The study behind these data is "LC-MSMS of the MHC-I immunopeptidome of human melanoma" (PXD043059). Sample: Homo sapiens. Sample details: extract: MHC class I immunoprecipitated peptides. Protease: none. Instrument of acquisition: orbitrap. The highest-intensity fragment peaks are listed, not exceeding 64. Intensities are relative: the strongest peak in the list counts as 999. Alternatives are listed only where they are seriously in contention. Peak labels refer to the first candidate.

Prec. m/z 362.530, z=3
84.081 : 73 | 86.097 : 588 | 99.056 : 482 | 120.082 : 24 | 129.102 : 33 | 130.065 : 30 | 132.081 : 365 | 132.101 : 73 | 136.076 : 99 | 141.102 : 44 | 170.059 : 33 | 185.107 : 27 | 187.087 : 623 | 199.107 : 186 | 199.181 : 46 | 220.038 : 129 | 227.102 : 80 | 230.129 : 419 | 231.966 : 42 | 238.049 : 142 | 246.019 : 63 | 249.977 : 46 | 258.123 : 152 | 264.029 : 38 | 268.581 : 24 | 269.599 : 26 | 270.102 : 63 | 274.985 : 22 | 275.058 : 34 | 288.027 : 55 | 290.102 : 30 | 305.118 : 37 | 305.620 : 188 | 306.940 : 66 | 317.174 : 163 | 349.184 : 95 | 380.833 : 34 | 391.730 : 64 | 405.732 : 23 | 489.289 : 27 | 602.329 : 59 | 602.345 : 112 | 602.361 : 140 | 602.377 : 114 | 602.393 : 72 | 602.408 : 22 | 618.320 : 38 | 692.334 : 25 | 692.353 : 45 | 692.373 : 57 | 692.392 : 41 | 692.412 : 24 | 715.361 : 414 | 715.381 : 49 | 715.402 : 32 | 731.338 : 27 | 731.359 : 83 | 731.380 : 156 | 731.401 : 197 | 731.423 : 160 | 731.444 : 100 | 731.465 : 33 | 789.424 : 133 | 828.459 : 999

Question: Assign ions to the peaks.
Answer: 132.101: y1, 602.361: y5, 731.401: y6, 828.459: y7, 258.123: b2, 405.732: y7-H2O 2+, 230.129: a2, 84.081: imm K-NH3, 86.097: imm L/I

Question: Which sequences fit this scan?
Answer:
1. AWPEKRGEI (prob. 95%)

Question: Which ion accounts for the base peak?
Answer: For m/z 828.459, the assignment is y7: the last 7 residues (PEKRGEI), charge 1+.

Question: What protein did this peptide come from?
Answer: Cytosolic non-specific dipeptidase (CNDP2, Q96KP4), residues 33 to 41.

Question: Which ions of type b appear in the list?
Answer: b2.

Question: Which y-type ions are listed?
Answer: y1, y5, y6 and y7.